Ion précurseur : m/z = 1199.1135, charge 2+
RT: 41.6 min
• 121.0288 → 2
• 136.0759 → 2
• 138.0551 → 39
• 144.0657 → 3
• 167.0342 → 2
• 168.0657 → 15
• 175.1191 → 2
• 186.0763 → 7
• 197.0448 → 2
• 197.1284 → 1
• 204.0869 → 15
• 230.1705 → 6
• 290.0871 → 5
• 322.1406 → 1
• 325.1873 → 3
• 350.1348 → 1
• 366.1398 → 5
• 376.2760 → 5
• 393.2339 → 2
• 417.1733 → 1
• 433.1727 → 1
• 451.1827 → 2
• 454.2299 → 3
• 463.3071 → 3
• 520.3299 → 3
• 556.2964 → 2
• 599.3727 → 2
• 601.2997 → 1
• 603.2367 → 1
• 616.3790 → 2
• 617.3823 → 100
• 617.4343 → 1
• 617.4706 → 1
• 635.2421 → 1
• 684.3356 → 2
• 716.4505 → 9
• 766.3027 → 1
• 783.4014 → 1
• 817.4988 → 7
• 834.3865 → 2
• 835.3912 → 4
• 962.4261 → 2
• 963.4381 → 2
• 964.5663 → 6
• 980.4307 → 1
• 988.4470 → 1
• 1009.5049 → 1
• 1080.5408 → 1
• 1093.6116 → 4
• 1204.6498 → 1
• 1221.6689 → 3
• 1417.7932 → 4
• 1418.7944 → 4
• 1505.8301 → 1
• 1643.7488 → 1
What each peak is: {"136.08": "Imm-Y", "197.13": "b2-H2O", "230.17": "cleaved tag", "322.14": "int(TYG)", "325.19": "int(PVQ)", "350.13": "int(YGE)", "376.28": "y1", "451.18": "int(TYGE)", "454.23": "int(PVQE)", "463.31": "y2", "520.33": "y3", "599.37": "y4-H2O", "601.30": "int(PVQEF)", "617.38": "y4", "716.45": "y5", "817.50": "y6", "962.43": "b10-H2O", "963.44": "b10-H2O isotope", "964.57": "y7", "980.43": "b10", "1093.61": "y8", "1204.65": "y9-NH3", "1221.67": "y9", "1417.79": "y11", "1418.79": "y11 isotope"}
Candidates, best first:
1. ITYGETGGNSPVQEFTVPGSK(tmt), probability 99%
Error: +2.6 ppm
Matched intensity: 58%
Cleavages seen: 10 of 20
Source protein: Fibronectin (Fn1, P11276)
Residues: 1570-1590
Protein's organism: Mus musculus

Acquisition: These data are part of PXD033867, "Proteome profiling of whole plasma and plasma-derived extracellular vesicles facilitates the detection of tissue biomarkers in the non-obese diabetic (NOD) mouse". Sample: Mus musculus. Conditions of this sample: strain: NOD; fraction: HiRIEF fraction 02. The proteins were cleaved with trypsin. Fragmentation: HCD; instrument: Q Exactive HF.